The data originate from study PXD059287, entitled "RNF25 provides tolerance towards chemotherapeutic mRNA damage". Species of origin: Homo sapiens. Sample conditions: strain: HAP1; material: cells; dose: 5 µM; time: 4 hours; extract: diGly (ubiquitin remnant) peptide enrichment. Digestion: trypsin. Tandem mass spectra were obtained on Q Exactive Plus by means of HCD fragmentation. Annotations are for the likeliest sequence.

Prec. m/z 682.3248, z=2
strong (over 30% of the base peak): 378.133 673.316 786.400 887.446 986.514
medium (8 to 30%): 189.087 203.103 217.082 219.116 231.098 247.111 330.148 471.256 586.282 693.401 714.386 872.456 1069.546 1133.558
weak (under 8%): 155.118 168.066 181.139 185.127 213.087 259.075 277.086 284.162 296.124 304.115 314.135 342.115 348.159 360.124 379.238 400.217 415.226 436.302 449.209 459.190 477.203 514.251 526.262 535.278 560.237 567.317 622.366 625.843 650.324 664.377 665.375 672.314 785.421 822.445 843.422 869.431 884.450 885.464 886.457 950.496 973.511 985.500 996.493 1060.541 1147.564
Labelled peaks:
185.13	y1
400.22	y3
471.26	y4
586.28	y5
673.32	y6
786.40	y7
887.45	y8
986.51	y9
1133.56	y10
231.10	b2
378.13	b3
477.20	b4
869.43	y8-H2O
1069.55	y10-CH4SO
213.09	b2-H2O
314.14	b3-CH4SO
360.12	b3-H2O
459.19	b4-H2O
514.25	b5-CH4SO
560.24	b5-H2O
203.10	a2
449.21	a4
650.32	prec-CH4SO(2+)
219.12	int M(ox)V-CO
247.11	int M(ox)V
259.08	int EM(ox)-H2O
277.09	int EM(ox)
330.15	int M(ox)VT-H2O
348.16	int M(ox)VT
Peptide: TEM(ox)VTISDASQR(+10) (99%)
Formula: C47[13C]6H92N12[15N]4O23S; Theoretical neutral mass: 1362.6325 Da; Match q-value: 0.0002; Taxon: Homo sapiens; Observed mass: 1362.635 Da; Stretches of unproven order: T1-E2, S10-Q11